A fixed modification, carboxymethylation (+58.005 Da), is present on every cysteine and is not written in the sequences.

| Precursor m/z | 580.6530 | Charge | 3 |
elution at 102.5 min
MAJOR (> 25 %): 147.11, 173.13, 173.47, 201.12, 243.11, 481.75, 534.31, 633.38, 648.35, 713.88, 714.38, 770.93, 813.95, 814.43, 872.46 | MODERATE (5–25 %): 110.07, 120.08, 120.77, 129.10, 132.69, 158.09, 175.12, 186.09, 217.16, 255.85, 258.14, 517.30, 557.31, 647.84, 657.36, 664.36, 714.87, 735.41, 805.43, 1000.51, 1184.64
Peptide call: ISINQALQHAFIQEK - near certain, 99%
Modified residues: none
Chemical formula: C78H126N22O23
Monoisotopic mass: 1738.9366 Da
Precursor error: +0.3 ppm
Matched intensity: 58%
Species: Homo sapiens
Order not fixed by the main ion series: N4-Q5, I12-E14
Interpreted peaks:
immonium H 110.07
immonium F 120.08
y1-H2O 129.10
y1 147.11
a2 173.13
b2 201.12
NQ internal 243.11
y2-H2O 258.14
y4 517.30
y9++ 557.31
y11-H2O++ 647.84
y11-NH3++ 648.35
y5 664.36
y12++ 713.88
y12++ isotope 714.38
y6 735.41
y14-NH3++ 805.43
y14++ 813.95
y7 872.46
y8 1000.51
y10 1184.64

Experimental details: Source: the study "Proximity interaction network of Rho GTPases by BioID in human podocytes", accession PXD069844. Species sampled: Homo sapiens. Sample conditions: material: immortalized podocytes, streptavidin pulldown. Protein digestion was performed with trypsin. Which instrument? Orbitrap Fusion.